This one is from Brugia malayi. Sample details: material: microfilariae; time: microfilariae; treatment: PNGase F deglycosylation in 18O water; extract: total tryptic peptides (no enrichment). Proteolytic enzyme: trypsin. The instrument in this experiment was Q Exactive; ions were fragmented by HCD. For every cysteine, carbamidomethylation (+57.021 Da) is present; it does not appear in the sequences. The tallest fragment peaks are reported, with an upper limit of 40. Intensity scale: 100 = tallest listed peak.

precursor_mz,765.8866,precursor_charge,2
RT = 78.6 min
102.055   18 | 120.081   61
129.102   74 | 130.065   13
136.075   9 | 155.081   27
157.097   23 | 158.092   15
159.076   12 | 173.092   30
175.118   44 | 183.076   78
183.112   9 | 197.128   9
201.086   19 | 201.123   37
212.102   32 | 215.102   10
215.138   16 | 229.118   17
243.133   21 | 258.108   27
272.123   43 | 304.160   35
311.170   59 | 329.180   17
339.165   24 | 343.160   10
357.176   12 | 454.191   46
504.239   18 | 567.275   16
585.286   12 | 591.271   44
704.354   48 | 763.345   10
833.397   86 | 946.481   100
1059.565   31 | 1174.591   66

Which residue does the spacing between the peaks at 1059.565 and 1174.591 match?
A residue mass of 115.027, that of aspartate (D), matches the observed gap of 115.026.

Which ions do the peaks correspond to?
y1 +R 175.118, y2 +E 304.160, y4 +AE 504.239, y5 +S 591.271, y6 +L 704.354, y7 +E 833.397, y8 +I 946.481, y9 +I 1059.565, y10 +D 1174.591, b2 +EA 201.086, b3 +G 258.108, b4 +V 357.176, b6 +DI 585.286, y1-NH3 158.092, b2-H2O 183.076, b4-H2O 339.165, b5-H2O 454.191, b6-H2O 567.275, a1 102.055, a2 173.092, a4 329.180, internal GV-CO 129.102, internal GV 157.097, internal SA 159.076, internal LS-H2O 183.112, internal LS 201.123, internal VD 215.102, internal IE-CO 215.138, internal DI 229.118, internal IE 243.133, internal GVD 272.123, internal AGVD 343.160

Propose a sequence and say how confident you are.
EAGVDIIELSAEER
Certainty: firm
Could also be: none

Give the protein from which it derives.
ATP-dependent DNA helicase (Bm4769, A0A1P6C2A9), residues 652 to 665; it is shared, with other genes numbering 1.

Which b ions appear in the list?
b2, b3, b4 and b6.

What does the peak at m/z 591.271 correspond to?
The peak at m/z 591.271 comes from y5, that is, the last 5 residues (SAEER), charge 1+.